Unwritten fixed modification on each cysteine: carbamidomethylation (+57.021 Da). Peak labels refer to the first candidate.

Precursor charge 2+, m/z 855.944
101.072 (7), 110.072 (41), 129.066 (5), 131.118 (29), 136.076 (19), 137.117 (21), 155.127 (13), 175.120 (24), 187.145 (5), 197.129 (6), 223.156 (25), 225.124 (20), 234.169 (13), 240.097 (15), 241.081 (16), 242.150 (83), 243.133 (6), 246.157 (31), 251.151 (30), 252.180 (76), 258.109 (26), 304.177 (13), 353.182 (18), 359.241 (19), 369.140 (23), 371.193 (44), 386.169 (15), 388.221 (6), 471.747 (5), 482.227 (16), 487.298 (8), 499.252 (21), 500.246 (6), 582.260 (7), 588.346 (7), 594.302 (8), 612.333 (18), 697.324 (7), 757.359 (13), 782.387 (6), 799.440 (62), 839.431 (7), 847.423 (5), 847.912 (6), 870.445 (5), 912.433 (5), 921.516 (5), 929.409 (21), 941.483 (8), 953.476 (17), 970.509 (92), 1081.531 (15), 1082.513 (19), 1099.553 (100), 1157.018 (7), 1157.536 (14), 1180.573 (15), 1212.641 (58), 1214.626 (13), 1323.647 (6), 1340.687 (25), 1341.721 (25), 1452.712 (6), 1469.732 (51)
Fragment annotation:
101.07 → imm. Q
175.12 → y1
225.12 → b2-NH3
240.10 → int(QE-H2O)
242.15 → b2
243.13 → int(LE)
246.16 → y2
258.11 → int(QE)
353.18 → b3-H2O
359.24 → y3
371.19 → b3
386.17 → int(QEQ)
482.23 → b4-NH3
487.30 → y4
499.25 → b4
588.35 → y5
612.33 → b5
799.44 → y7
839.43 → y8-NH3
847.42 → precursor-NH3²⁺
912.43 → b8
953.48 → y9-NH3
970.51 → y9
1081.53 → y10-H2O
1082.51 → y10-NH3
1099.55 → y10
1212.64 → y11
1323.65 → y12-NH3
1340.69 → y12
1452.71 → y13-NH3
1469.73 → y13
Suggested sequence: LQEQLENGPNTQLAR
Conf.: 99%
Formula: C71H119N23O26
Explained intensity: 62%
Neutral mass: 1709.873 Da

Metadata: Source organism: Homo sapiens. Sample conditions: material: cultured cells; method: SILAC triplex (light, medium, heavy), Q Exactive HCD DDA; mixed cell types: embryonic stem cells, embryonic stem cell-derived MSC, bone marrow-derived MSC; extract: cytosolic protein fraction; fraction: 2. Method used for fragmentation: HCD.